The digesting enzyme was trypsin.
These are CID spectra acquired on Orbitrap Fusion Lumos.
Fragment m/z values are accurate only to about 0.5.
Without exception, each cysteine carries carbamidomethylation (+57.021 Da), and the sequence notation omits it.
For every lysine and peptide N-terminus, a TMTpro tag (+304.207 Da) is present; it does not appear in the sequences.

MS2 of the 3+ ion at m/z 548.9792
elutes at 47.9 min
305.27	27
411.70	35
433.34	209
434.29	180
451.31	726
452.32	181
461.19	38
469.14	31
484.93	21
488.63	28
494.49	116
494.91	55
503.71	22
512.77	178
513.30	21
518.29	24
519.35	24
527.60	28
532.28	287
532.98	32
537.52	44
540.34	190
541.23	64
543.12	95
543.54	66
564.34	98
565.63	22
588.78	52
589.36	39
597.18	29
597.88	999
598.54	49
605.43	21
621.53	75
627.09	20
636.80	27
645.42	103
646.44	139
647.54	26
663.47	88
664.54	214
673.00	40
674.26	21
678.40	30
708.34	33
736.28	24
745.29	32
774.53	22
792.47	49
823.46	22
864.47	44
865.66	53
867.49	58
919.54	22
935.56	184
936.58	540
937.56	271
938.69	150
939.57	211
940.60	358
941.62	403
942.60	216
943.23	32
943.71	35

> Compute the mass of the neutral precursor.
Evaluating 3 × (m/z − 1.00728) gives 1643.916 Da.

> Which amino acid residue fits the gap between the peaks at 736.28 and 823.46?
That is a gap of 87.18, so it matches serine (S) (residue mass 87.03).

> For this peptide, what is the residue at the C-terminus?
The residue is lysine (K).

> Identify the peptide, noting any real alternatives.
AQTMSNSGIK
Match probability: 0.99

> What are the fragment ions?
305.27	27 unknown
411.70	35 unknown
433.34	209 y(1)-18
434.29	180 unknown
451.31	726 y(1)
452.32	181 y(1) isotope
461.19	38 unknown
469.14	31 unknown
484.93	21 unknown
488.63	28 unknown
494.49	116 unknown
494.91	55 unknown
503.71	22 unknown
512.77	178 b(7)^2+
513.30	21 unknown
518.29	24 unknown
519.35	24 unknown
527.60	28 unknown
532.28	287 b(8)-18^2+
532.98	32 unknown
537.52	44 unknown
540.34	190 unknown
541.23	64 unknown
543.12	95 precursor-18^3+
543.54	66 unknown
564.34	98 y(2)
565.63	22 unknown
588.78	52 unknown
589.36	39 unknown
597.18	29 unknown
597.88	999 b(9)^2+
598.54	49 unknown
605.43	21 b(3)
621.53	75 y(3)
627.09	20 unknown
636.80	27 unknown
645.42	103 unknown
646.44	139 unknown
647.54	26 unknown
663.47	88 unknown
664.54	214 unknown
673.00	40 unknown
674.26	21 unknown
678.40	30 unknown
708.34	33 unknown
736.28	24 b(4)
745.29	32 unknown
774.53	22 unknown
792.47	49 unknown
823.46	22 b(5)
864.47	44 unknown
865.66	53 unknown
867.49	58 unknown
919.54	22 unknown
935.56	184 unknown
936.58	540 unknown
937.56	271 unknown
938.69	150 unknown
939.57	211 unknown
940.60	358 unknown
941.62	403 unknown
942.60	216 unknown
943.23	32 unknown
943.71	35 unknown